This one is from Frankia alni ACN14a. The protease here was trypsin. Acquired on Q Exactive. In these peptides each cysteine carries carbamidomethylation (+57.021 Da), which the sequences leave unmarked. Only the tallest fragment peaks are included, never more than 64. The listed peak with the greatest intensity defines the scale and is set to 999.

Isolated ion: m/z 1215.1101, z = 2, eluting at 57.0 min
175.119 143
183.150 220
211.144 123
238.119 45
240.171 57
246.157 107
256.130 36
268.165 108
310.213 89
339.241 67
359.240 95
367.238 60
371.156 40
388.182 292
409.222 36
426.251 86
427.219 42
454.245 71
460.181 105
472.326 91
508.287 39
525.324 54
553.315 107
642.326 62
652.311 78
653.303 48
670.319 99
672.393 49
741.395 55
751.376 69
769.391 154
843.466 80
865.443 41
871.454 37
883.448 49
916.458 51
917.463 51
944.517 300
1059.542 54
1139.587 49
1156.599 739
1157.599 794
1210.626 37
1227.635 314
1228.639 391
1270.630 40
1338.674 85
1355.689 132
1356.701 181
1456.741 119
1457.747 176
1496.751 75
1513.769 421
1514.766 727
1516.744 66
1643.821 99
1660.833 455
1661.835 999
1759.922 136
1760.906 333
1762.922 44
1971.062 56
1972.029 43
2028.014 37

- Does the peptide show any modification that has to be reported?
  No reportable modification.

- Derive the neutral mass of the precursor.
  2428.206 Da, from (m/z − 1.00728) × 2.

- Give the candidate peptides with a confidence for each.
  TDWGPIVFGTQAPDTGNAEIIAR (0.99)

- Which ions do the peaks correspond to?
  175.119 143 y1
183.150 220 int PI-CO
211.144 123 int PI
238.119 45 unassigned
240.171 57 unassigned
246.157 107 y2
256.130 36 unassigned
268.165 108 int GPI
310.213 89 int PIV
339.241 67 unassigned
359.240 95 y3
367.238 60 unassigned
371.156 40 int PDTG
388.182 292 unassigned
409.222 36 unassigned
426.251 86 unassigned
427.219 42 unassigned
454.245 71 int WGPI
460.181 105 b4
472.326 91 y4
508.287 39 unassigned
525.324 54 unassigned
553.315 107 unassigned
642.326 62 a6
652.311 78 b6-H2O
653.303 48 unassigned
670.319 99 b6
672.393 49 unassigned
741.395 55 a7
751.376 69 b7-H2O
769.391 154 b7
843.466 80 y8
865.443 41 unassigned
871.454 37 y17-H2O++
883.448 49 unassigned
916.458 51 b8
917.463 51 b8 iso1
944.517 300 y9
1059.542 54 y10
1139.587 49 unassigned
1156.599 739 y11
1157.599 794 y11 iso1
1210.626 37 unassigned
1227.635 314 y12
1228.639 391 y12 iso1
1270.630 40 unassigned
1338.674 85 y13-NH3
1355.689 132 y13
1356.701 181 y13 iso1
1456.741 119 y14
1457.747 176 y14 iso1
1496.751 75 y15-NH3
1513.769 421 y15
1514.766 727 y15 iso1
1516.744 66 unassigned
1643.821 99 y16-NH3
1660.833 455 y16
1661.835 999 unassigned
1759.922 136 y17
1760.906 333 unassigned
1762.922 44 unassigned
1971.062 56 unassigned
1972.029 43 unassigned
2028.014 37 unassigned

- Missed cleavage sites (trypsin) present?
  No missed cleavages.

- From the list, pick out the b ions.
  b4, b6, b7 and b8.

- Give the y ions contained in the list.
  y1, y2, y3, y4, y8, y9, y10, y11, y12, y13, y14, y15, y16 and y17.

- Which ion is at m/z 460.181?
  m/z 460.181 is identified as b4, representing the first 4 residues (TDWG), charge 1+.